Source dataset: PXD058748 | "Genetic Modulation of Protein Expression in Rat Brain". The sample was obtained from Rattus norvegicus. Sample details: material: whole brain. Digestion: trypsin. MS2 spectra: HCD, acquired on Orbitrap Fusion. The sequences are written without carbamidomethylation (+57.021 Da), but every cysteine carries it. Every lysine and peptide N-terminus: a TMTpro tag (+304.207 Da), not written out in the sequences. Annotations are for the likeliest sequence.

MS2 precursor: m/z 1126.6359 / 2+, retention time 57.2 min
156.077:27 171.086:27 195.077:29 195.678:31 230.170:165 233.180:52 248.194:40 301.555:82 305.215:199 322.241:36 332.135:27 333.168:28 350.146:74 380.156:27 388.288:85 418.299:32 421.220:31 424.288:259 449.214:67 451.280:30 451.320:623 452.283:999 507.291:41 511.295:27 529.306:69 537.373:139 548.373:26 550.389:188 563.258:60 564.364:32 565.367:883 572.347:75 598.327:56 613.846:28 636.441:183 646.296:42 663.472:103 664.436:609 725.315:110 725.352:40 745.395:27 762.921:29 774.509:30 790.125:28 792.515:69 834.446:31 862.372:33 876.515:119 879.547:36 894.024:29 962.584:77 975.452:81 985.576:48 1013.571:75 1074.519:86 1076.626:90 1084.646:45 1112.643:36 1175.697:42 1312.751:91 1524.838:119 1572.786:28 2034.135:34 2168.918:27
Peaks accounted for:
451.32 → y1
550.39 → y2
663.47 → y3
792.52 → y4
879.55 → y5
452.28 → b1
565.37 → b2
664.44 → b3
876.52 → b5
1013.57 → b6
1112.64 → b7
613.85 → b8++
774.51 → y4-H2O
962.58 → y6-CH4SO
1076.63 → y7-CH4SO
1175.70 → y8-CH4SO
1312.75 → y9-CH4SO
1524.84 → y11-CH4SO
424.29 → a1
537.37 → a2
636.44 → a3
985.58 → a6
1084.65 → a7
350.15 → internal PDH
449.21 → internal VPDH
563.26 → internal PDHVN
305.22 → tag ion
Candidates, best first:
1. FLVPDHVNM[Oxidation]SELVK, 99%
Modifications: oxidation on M9
Formula: C90[13C]14H168N20[15N]4O28S
Theoretical neutral mass: 2251.2532 Da
Precursor mass error: +1.8 ppm
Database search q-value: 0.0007
Source protein: Microtubule-associated protein 1 light chain 3 alpha (Map1lc3a, Q6XVN8)
Taxon: Rattus norvegicus